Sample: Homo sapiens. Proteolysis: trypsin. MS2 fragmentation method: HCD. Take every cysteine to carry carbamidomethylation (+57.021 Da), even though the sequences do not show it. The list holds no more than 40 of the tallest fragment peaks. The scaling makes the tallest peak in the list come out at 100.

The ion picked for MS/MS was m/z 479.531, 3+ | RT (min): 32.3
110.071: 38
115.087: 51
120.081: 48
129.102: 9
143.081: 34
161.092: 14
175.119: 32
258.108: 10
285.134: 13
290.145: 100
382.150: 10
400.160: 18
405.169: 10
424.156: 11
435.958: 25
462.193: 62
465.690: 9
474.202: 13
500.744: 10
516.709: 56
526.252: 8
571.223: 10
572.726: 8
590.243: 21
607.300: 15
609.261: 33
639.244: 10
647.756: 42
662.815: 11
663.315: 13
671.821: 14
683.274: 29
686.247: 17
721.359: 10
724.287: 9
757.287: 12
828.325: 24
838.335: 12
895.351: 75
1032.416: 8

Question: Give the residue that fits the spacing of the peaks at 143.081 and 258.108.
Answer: A gap of 115.027 fits aspartate (D), residue mass 115.027.

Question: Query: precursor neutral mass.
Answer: 1435.571 Da. Working: subtract the proton mass 1.00728 from the m/z, then multiply by 3.

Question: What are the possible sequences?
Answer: AADFHGNDFGN(+0.98)DR (confidence 99%)

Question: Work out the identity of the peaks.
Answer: Imm-H 110.07, a2+ 115.09, Imm-F 120.08, b2+ 143.08, y1+ 175.12, b3+ 258.11, internal FH 285.13, y2+ 290.15, internal DFH 400.16, internal HGND 424.16, y4+ 462.19, b10++ 516.71, y10++ 590.24, y5+ 609.26, y11-NH3++ 639.24, y11++ 647.76, y12++ 683.27, y6+ 724.29, b8+ 828.33, y7+ 838.34, y8+ 895.35, b10+ 1032.42

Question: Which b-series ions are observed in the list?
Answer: b2, b3, b8 and b10.